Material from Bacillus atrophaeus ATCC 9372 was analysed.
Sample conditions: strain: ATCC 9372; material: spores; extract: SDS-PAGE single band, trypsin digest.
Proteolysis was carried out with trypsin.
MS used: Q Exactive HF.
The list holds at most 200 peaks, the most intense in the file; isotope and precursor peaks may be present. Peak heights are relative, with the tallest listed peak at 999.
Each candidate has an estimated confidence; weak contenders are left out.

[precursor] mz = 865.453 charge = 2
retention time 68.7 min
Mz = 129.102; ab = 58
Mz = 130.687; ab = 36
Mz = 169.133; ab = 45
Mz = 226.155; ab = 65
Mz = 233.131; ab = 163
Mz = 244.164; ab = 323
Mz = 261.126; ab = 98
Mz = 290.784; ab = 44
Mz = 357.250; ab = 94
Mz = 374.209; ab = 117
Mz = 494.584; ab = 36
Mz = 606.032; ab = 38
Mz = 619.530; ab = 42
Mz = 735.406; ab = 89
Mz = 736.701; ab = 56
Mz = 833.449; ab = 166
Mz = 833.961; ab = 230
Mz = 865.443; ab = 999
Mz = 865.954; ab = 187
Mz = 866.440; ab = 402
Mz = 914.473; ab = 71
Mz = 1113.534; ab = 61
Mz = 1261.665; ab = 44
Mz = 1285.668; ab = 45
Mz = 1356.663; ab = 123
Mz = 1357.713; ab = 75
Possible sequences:
1) M(+15.99)ILAENKEEAIDLPK | fairly confident, 90%
PTMs: oxidation on M1 | Elemental formula: C75H128N18O26S | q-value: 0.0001 | Species: Bacillus atrophaeus | Stretches of unproven order: M1-I2, E5-K7, E8-D12, P14-K15
Peak identities: 244.16 y2; 833.45 precursor-CH4SO^2; 233.13 a2; 374.21 b3; 261.13 b2; 357.25 y3; 735.41 y13^2; 914.47 y8; 226.16 y2-H2O; 129.10 y1-H2O; 1285.67 y11